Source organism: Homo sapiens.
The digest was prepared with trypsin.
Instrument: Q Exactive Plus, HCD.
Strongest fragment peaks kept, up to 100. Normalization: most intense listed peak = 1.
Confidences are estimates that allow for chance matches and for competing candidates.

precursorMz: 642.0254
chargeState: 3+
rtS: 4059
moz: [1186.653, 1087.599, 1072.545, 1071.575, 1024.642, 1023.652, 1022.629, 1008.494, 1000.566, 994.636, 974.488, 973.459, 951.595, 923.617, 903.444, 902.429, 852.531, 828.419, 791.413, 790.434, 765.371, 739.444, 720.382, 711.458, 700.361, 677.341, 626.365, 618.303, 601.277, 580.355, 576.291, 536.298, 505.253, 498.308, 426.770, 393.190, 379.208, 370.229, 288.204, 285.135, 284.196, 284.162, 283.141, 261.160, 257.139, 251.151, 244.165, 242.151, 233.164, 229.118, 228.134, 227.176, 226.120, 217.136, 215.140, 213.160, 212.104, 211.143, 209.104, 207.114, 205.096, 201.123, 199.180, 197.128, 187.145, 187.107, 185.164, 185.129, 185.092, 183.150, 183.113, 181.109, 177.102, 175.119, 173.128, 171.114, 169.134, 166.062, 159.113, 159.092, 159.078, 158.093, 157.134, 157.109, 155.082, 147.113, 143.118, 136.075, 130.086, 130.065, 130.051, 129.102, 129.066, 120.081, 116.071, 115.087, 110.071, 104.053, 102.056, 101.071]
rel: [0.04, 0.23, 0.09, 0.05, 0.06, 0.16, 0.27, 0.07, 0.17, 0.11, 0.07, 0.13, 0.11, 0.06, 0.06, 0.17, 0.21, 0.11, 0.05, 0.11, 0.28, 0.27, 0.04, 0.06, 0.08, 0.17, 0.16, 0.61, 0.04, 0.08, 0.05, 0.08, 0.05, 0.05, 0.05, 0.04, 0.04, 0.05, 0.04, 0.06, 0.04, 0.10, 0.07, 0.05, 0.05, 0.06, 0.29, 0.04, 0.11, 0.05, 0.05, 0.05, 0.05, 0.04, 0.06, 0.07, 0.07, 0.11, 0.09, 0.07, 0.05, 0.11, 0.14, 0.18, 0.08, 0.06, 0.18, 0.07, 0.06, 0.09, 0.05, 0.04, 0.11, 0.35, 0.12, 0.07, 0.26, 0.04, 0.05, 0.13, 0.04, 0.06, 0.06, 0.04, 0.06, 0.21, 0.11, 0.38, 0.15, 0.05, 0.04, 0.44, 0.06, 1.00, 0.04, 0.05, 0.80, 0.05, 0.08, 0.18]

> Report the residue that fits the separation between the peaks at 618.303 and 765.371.
With a residue mass of 147.068, phenylalanine (F) matches the gap of 147.068.

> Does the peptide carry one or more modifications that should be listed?
No, nothing to report.

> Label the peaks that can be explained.
y1 = 175.119, y5 = 618.303, y6 = 765.371, y7 = 902.429, y8 = 973.459, y9 = 1072.545, b4 = 498.308, b5 = 626.365, b6 = 739.444, b6^2 = 370.229, b7 = 852.531, b7^2 = 426.770, b8 = 951.595, b9 = 1022.629, b10^2 = 580.355, y1-H2O = 157.109, y1-NH3 = 158.093, y5-NH3 = 601.277, b2-NH3^2 = 120.081, a9 = 994.636, IVA internal = 284.196, imm Q = 101.071, imm E = 102.056, imm M = 104.053, imm H = 110.071

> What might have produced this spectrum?
RVLEQLIVAHFPMQSR
Reliability: 99%

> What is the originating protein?
DNA-dependent protein kinase catalytic subunit (PRKDC, P78527), residues 1712 to 1727.